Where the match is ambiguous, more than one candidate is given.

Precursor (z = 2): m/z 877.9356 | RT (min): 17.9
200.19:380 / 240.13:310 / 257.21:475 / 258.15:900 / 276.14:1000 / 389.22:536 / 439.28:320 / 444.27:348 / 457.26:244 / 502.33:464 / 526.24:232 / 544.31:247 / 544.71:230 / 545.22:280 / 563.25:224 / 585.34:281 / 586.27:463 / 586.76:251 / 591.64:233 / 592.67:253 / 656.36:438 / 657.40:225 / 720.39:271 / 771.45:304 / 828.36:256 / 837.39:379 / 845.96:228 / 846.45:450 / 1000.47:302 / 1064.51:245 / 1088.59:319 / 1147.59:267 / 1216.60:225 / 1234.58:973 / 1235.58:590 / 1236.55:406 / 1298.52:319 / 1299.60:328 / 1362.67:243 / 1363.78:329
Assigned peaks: 276.14 [y_2 +EK] | 389.22 [y_3 +I] | 502.33 [y_4 +L] | 720.39 [y_6 +AM[Oxidation]] | 1064.51 [y_9 +NDD] | 1298.52 [y_11 +SF] | 457.26 [b_4] | 544.31 [b_5 +S] | 258.15 [y_2-H2O] | 439.28 [b_4-H2O] | 526.24 [b_5-H2O] | 544.71 [b_10-H2O^2] | 1299.60 [y_11 isotope]
Proposed peptide: EAKKSFNDDAM[Oxidation]LIEK (0.99)
Modifications: oxidation on M11 | Mass error: +0.6 ppm | Intensity explained: 36% | Bonds covered: 7 of 14 | Protein match: Methylcrotonoyl-CoA carboxylase subunit alpha, mitochondrial (MCCC1, Q96RQ3) | Protein positions: 234-248 | Organism: Homo sapiens | Residues the ladder does not order: E1-K4, N7-D9, A10-M11, E14-K15

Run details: The material is from Homo sapiens. Recorded for this sample: strain: HEK293A; material: cells; genotype: co-transfected NTD-RRP1B and CTD-PP1g split TurboID; treatment: biotin labeling; time: 4 h biotin labeling; extract: streptavidin affinity purification, on-bead digestion. Enzymatic digestion was performed using trypsin. Mass spectrometer: LTQ Orbitrap. Fragmentation method: HCD. Expect fragment mass errors of up to 0.5 m/z.